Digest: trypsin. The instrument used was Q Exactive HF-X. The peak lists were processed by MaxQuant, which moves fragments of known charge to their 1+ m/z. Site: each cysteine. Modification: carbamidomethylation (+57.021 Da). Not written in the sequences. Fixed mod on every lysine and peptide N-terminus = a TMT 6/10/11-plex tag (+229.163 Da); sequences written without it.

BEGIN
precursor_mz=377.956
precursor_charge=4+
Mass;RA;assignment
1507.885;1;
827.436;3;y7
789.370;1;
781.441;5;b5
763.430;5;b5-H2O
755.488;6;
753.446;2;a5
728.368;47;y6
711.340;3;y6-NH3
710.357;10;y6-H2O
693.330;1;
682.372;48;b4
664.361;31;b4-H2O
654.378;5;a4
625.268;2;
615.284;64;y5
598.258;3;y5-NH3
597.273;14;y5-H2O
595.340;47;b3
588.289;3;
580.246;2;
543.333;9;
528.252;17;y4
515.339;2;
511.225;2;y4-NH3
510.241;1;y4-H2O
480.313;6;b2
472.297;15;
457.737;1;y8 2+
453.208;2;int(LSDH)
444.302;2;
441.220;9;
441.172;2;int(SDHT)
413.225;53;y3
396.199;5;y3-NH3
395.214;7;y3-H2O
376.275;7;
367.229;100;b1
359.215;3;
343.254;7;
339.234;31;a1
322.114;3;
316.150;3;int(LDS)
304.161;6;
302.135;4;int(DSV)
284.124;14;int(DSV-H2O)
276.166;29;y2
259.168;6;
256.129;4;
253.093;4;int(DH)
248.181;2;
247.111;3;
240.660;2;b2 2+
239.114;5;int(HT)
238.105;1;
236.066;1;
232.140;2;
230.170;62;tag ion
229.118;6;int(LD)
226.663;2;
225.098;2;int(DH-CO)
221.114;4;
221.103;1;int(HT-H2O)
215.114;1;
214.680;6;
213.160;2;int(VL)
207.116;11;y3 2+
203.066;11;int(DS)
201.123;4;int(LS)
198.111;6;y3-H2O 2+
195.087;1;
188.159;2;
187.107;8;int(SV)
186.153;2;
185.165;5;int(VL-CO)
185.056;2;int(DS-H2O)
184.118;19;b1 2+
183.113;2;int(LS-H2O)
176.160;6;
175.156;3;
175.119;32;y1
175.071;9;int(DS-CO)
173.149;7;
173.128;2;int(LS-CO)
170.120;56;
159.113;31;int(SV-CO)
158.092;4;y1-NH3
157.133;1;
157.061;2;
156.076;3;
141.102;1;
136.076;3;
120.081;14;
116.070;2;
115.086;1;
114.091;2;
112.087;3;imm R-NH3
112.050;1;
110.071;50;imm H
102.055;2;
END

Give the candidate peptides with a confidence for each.
HLDSVLSDHTR
Probability correct: 0.99
Close rivals: none found

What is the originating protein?
WASH complex subunit 4 (WASHC4, Q2M389), residues 972 to 982.

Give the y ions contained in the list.
y1, y2, y3, y4, y5, y6, y7 and y8.

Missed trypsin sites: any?
Missed cleavages: none.